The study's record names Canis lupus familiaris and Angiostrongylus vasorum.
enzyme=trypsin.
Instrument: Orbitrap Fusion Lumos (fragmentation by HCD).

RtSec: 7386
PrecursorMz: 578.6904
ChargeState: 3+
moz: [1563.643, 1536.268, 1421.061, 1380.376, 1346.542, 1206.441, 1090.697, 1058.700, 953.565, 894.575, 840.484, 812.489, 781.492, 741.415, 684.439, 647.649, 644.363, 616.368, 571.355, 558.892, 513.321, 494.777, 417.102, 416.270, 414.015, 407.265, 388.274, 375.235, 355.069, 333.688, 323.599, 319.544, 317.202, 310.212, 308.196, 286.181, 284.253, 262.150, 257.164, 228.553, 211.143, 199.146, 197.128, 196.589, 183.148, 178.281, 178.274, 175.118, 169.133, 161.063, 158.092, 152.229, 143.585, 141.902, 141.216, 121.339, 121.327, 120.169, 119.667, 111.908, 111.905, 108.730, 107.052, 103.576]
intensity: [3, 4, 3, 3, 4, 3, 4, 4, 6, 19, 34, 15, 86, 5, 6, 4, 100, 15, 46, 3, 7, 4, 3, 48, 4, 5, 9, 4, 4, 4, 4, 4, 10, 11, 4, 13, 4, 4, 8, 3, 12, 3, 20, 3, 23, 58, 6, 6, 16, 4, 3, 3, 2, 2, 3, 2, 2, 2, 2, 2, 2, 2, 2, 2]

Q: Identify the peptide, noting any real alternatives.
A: [+229.1629]-SVPMPVLPLPVLSR, probability 99%

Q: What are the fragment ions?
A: b4 (644.363) | y7 (781.492) | b2 (416.270) | y5 (571.355) | b6 (840.484) | internal-LP-CO (183.148) | internal-VP (197.128) | y8 (894.575) | internal-VP-CO (169.133) | a4 (616.368) | a6 (812.489) | y5^2 (286.181) | internal-LP (211.143) | internal-PVL (310.212) | b1 (317.202) | a2 (388.274) | b3 (513.321) | y1 (175.118) | y6 (684.439) | b7 (953.565) | internal-PVLP (407.265) | b5 (741.415) | y10 (1090.697) | y3 (375.235) | y2 (262.150) | internal-PLP (308.196) | y1-NH3 (158.092)